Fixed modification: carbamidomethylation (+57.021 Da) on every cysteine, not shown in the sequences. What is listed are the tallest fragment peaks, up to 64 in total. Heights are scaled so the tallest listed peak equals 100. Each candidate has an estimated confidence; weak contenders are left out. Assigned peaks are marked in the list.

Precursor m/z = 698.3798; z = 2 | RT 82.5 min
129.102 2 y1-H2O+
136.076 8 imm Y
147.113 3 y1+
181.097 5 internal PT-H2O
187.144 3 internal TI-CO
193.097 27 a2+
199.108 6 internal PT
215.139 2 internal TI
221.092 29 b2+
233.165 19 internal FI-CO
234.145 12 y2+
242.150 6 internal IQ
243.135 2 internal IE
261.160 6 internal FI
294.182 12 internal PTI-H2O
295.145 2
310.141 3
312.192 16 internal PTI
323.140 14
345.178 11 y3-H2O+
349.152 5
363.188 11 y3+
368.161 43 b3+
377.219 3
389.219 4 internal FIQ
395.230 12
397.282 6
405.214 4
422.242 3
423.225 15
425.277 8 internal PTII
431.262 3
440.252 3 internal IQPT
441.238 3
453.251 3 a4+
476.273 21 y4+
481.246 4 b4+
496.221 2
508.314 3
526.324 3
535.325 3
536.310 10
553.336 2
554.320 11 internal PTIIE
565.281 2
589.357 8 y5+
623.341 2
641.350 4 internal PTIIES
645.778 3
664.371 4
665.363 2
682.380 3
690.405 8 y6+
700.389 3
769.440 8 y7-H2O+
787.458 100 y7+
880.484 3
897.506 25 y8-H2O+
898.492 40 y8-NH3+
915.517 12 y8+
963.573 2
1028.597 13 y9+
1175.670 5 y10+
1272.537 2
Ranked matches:
1. GYFIQPTIIESK (prob. 99%)
Cleavages seen: 10 of 11
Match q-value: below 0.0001
Source protein: Multifunctional fusion protein (g.33760, A0A1B6GJ23)
Position in protein: 432-443
Observed mass: 1394.745 Da
Residues the ladder does not order: G1-Y2

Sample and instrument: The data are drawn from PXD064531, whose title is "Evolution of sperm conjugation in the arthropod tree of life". The sample: organism: Cuerna striata; material: spermatostyles (pooled from several males); extract: SDS-PAGE gel slice, in-gel tryptic digest; fraction: gel slice 2. Peptides were generated by digestion with trypsin. The peptides were measured on Orbitrap Fusion Lumos.